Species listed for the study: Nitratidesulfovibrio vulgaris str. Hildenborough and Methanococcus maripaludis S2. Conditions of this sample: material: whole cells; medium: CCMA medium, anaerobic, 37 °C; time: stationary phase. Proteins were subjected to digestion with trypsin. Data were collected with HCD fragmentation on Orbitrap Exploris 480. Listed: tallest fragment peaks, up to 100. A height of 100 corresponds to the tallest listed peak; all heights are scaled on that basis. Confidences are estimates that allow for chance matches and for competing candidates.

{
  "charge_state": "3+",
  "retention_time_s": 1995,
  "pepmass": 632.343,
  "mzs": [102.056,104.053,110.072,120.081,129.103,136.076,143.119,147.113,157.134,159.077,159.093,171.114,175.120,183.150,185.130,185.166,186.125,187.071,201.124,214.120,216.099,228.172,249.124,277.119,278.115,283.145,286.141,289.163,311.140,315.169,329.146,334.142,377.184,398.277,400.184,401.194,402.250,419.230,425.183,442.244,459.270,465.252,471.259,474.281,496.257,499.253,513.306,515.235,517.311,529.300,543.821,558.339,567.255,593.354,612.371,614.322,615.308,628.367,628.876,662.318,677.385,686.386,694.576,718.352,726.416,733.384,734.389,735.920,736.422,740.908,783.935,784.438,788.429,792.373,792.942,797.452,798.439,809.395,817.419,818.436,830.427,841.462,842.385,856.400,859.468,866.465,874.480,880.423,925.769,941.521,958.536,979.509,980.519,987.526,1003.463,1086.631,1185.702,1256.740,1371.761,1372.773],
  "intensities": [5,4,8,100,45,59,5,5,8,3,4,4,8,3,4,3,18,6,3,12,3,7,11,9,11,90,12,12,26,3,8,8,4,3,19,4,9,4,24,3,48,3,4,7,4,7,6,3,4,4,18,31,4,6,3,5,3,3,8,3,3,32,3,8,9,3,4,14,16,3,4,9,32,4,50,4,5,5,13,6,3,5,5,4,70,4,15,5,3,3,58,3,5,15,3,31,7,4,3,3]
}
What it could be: {"FYNVDAVKVATEVGLGGR": 0.99}
Modifications: none; Molecular formula: C85H135N23O26; Calculated monoisotopic mass: 1893.9949 Da; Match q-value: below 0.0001; Neutral mass: 1894.007 Da; Residues whose order the peaks leave open: T11-E12
Fragment annotation:
  175.120 y1 +R
  289.163 y3 +GG
  402.250 y4 +L
  459.270 y5 +G
  558.339 y6 +V
  788.429 y8 +TE
  859.468 y9 +A
  958.536 y10 +V
  1086.631 y11 +K
  543.821 y11^2
  1185.702 y12 +V
  593.354 y12^2
  1256.740 y13 +A
  628.876 y13^2
  1371.761 y14 +D
  686.386 y14^2
  735.920 y15^2 +V
  792.942 y16^2 +N
  874.480 y17^2 +Y
  311.140 b2 +FY
  425.183 b3 +N
  809.395 b7
  442.244 y5-NH3
  841.462 y9-H2O
  471.259 y10-NH3^2
  677.385 y14-H2O^2
  783.935 y16-H2O^2
  283.145 a2
  143.119 int. AV-CO
  159.077 int. DA-CO
  171.114 int. AV
  186.125 int. NV-CO
  187.071 int. DA
  214.120 int. NV
  228.172 int. VK
  278.115 int. YN
  286.141 int. VDA
  329.146 int. NVD
  377.184 int. YNV
  398.277 int. AVKV
  400.184 int. NVDA
  102.056 imm(E)
  120.081 imm(F)
  136.076 imm(Y)
  736.422 y15^2+i
  1372.773 y14+i